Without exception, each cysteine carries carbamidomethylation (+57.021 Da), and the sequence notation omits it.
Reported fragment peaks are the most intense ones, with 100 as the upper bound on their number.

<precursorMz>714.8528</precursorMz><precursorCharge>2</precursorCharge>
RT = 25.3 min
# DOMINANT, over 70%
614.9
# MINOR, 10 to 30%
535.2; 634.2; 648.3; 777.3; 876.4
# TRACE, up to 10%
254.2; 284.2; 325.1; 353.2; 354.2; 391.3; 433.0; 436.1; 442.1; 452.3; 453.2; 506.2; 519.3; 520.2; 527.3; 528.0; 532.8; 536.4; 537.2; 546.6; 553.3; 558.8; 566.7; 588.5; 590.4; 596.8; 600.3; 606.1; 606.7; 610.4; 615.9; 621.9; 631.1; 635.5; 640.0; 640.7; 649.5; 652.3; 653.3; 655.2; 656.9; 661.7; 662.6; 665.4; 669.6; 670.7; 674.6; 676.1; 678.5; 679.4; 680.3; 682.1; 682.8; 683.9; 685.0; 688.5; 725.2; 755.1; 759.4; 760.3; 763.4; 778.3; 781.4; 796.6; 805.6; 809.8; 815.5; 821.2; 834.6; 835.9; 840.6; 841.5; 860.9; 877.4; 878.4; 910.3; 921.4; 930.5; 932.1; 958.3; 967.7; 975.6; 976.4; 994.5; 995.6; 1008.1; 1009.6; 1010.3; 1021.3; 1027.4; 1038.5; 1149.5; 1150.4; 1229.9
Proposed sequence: EAPK(fo)VVEEQESR (probable, 90%)
Backbone bonds with an ion: 6 of 11
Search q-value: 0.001
Precursor neutral mass: 1427.691 Da
Fragment annotation: y4+ 519.3 | y5+ 648.3 | y6+ 777.3 | y7+ 876.4 | y8+ 975.6 | y10++ 614.9 | b6+ 652.3 | b8+ 910.3 | b4-H2O+ 436.1 | b5-H2O+ 535.2 | b6-H2O+ 634.2 | b7-H2O+ 763.4 | b10-H2O+ 1149.5 | y4+ 13C 520.2 | b6+ 13C 653.3 | y6+ 13C 778.3 | y7+ 13C 877.4 | b10-H2O+ 13C 1150.4

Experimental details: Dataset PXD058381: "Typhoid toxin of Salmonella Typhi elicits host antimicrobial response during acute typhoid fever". Sample organism: Homo sapiens. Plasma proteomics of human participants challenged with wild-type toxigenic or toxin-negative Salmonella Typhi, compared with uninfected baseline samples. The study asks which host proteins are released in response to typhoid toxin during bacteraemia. Conditions of this sample: material: blood plasma, immunodepleted of 14 abundant proteins. Proteolysis was carried out with trypsin. Spectra were acquired by CID fragmentation; the instrument was LTQ Orbitrap Elite. Low-resolution MS/MS; allow 0.5 m/z on fragment masses.